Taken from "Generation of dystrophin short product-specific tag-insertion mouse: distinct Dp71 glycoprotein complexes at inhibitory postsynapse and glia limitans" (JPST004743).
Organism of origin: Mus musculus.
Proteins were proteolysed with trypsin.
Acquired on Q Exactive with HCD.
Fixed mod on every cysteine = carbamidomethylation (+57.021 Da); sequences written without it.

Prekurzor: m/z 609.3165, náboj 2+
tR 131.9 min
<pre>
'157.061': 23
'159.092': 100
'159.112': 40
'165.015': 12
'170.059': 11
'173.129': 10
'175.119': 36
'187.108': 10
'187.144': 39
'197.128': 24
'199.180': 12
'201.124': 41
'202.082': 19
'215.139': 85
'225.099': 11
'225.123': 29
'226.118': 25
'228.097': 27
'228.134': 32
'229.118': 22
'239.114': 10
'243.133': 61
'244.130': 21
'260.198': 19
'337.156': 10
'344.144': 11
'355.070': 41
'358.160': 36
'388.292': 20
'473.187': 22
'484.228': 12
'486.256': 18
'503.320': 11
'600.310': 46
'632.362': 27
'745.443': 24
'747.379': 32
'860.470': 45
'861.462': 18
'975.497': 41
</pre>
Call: [+27.9949]-TIDDLEDKLK (0.80); alternatively T[+27.9949]IDDLEDKLK (0.05)
Neutral mass: 1216.618 Da
What each peak is under the best match: 201.124: int. ID-28; 215.139: a2; 225.123: b2-18; 229.118: int. ID; 243.133: b2; 244.130: int. DK; 260.198: y2; 344.144: int. IDD; 358.160: b3; 388.292: y3; 473.187: b4; 486.256: int. LEDK; 503.320: y4; 600.310: parent-18(2+); 632.362: y5; 745.443: y6; 860.470: y7; 975.497: y8